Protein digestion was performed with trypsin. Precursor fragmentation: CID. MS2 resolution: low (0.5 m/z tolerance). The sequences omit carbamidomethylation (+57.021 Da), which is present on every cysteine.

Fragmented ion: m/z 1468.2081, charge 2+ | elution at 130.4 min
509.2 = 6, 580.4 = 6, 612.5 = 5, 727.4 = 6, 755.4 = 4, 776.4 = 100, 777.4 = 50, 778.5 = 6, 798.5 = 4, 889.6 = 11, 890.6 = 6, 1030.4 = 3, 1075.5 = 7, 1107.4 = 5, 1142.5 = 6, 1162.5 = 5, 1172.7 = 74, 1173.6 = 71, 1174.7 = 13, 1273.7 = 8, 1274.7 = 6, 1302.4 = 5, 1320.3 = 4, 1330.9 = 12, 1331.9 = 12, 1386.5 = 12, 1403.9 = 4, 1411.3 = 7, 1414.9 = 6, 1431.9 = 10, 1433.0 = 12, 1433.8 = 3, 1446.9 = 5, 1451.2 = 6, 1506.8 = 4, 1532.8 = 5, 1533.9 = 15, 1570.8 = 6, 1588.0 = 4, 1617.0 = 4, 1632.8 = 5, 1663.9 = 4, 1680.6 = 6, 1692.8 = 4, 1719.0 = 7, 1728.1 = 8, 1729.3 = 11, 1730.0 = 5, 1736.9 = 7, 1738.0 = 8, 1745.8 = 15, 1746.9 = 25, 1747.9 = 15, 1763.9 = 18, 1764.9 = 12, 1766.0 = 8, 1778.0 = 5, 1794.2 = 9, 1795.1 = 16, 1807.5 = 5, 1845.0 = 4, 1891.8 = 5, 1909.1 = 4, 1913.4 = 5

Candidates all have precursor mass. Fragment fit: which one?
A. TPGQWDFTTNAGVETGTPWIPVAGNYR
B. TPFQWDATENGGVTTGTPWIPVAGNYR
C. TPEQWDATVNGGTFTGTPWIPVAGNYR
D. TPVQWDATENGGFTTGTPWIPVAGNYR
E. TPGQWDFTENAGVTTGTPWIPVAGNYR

(D)
How many b and y ions match? 10 for A, 13 for B, 13 for C, 19 for D and 12 for E.

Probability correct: 0.99
Annotated peaks: 509.2: y4+ | 580.4: y5+ | 612.5: b5+ | 727.4: b6+ | 776.4: y7+ | 777.4: y7+ iso1 | 798.5: b7+ | 889.6: y8+ | 890.6: y8+ iso1 | 1075.5: y9+ | 1142.5: b10+ | 1172.7: y10+ | 1273.7: y11+ | 1274.7: y11+ iso1 | 1330.9: y12+ | 1331.9: y12+ iso1 | 1403.9: b13+ | 1414.9: y13-NH3+ | 1431.9: y13+ | 1532.8: y14+ | 1588.0: b15-H2O+ | 1719.0: y16-H2O+ | 1736.9: y16+ | 1738.0: y16+ iso1 | 1745.8: b17-H2O+ | 1746.9: b17-NH3+ | 1747.9: b17-NH3+ iso1 | 1763.9: b17+ | 1764.9: b17+ iso1 | 1794.2: y17+